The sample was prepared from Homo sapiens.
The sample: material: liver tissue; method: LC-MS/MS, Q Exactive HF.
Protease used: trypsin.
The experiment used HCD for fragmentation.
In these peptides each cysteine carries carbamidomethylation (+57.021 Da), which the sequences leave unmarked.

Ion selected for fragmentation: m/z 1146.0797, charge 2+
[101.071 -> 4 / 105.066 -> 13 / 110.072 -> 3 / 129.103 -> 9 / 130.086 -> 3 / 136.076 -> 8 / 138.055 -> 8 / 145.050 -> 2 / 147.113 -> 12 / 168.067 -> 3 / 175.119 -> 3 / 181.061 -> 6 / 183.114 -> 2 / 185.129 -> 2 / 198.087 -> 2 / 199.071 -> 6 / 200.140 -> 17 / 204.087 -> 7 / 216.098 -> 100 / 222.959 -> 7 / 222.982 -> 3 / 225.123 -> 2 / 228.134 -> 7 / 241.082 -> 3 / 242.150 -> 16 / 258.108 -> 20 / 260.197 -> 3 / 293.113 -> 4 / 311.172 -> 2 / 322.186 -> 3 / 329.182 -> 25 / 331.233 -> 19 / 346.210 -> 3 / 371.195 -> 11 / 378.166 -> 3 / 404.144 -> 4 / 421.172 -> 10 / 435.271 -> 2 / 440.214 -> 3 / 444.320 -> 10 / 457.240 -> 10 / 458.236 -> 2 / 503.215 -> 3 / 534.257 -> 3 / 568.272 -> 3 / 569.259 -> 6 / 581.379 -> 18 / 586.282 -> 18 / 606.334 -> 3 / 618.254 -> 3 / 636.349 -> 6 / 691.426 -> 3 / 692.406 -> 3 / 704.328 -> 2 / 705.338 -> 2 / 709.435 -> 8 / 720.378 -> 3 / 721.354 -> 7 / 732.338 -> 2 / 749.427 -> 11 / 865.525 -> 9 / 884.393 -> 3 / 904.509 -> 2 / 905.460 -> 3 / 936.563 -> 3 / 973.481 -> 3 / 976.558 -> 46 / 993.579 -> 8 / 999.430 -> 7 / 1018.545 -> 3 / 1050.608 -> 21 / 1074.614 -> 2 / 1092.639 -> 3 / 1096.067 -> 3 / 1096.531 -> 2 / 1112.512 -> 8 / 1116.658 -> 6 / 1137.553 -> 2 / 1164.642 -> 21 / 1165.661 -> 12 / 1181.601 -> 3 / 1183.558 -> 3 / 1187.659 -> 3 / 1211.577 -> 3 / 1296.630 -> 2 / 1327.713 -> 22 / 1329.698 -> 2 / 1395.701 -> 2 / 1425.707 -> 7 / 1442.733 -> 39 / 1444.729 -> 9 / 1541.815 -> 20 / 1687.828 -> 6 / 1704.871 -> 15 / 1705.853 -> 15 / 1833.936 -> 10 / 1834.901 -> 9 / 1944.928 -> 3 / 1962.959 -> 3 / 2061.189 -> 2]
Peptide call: SQIQEYVDYNGGAGVQHIALK via the M+1 peak (90%)
Matched intensity: 71% | Source protein: 4-hydroxyphenylpyruvate dioxygenase (HPD, P32754) | Organism: Homo sapiens | Residues whose order the peaks leave open: S1-Q2, G14-V15
Assigned peaks: 216.098: b2, 976.558: y10-NH3, 1442.733: y14, 329.182: b3, 1327.713: y13, 1050.608: y11, 1164.642: y12, 258.108: internal QE, 1541.815: y15, 331.233: y3, 586.282: b5, 581.379: y5, 200.140: internal VQ-CO, 242.150: internal QI, 1704.871: y16, 147.113: y1, 371.195: internal IQE, 421.172: internal QEY, 444.320: y4, 457.240: b4, 129.103: y1-H2O, 865.525: y8, 709.435: y6, 136.076: immonium Y, 993.579: y10, 228.134: internal VQ, 1425.707: y14-NH3, 569.259: b5-NH3, 1687.828: y16-NH3, 199.071: b2-NH3, 293.113: internal EY, 101.071: immonium Q, 440.214: b4-NH3, 692.406: y6-NH3, 568.272: b5-H2O, 260.197: y2, 936.563: y9, 110.072: immonium H, 322.186: internal HIA, 130.086: y1-NH3, 1944.928: y18-NH3, 378.166: internal YVD, 534.257: internal IQEY, 311.172: b3-H2O, 185.129: internal IA, 198.087: b2-H2O, 435.271: internal HIAL